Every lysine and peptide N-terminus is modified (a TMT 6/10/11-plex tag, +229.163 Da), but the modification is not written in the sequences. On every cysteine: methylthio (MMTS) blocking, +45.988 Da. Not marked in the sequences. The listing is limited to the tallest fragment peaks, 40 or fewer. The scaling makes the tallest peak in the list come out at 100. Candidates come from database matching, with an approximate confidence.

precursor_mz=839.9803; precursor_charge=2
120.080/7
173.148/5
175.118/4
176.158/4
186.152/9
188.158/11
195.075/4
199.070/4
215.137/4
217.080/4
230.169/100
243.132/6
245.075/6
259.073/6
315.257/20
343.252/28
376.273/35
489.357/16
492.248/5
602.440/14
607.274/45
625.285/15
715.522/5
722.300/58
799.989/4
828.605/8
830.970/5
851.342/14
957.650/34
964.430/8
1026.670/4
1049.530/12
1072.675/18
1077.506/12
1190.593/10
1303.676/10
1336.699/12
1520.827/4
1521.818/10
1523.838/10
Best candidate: ICDDELILIK, 90%
Modified residues: only the fixed ones | Calculated mass: 1677.9451 Da | Error: +0.6 ppm | Matched intensity: 81% | Cleavages seen: 9 of 9 | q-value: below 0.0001 | Measured neutral mass: 1677.946 Da | Stretches of unproven order: none
Annotation:
120.080/7 ?
173.148/5 ?
175.118/4 ?
176.158/4 ?
186.152/9 ?
188.158/11 ?
195.075/4 ?
199.070/4 ?
215.137/4 EL-CO internal
217.080/4 DE-CO internal
230.169/100 cleaved tag
243.132/6 EL internal
245.075/6 DE internal
259.073/6 ?
315.257/20 a1
343.252/28 b1
376.273/35 y1
489.357/16 y2
492.248/5 b2
602.440/14 y3
607.274/45 b3
625.285/15 ?
715.522/5 y4
722.300/58 b4
799.989/4 ?
828.605/8 y5
830.970/5 p-H2O²⁺
851.342/14 b5
957.650/34 y6
964.430/8 b6
1026.670/4 ?
1049.530/12 ?
1072.675/18 y7
1077.506/12 b7
1190.593/10 b8
1303.676/10 b9
1336.699/12 y9
1520.827/4 ?
1521.818/10 ?
1523.838/10 ?

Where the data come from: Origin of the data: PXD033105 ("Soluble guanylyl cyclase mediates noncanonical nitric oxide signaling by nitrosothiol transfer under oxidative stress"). Species in the dataset: Mus musculus and Rattus norvegicus. The peptides come from proteins digested with trypsin. The data come from Q Exactive HF.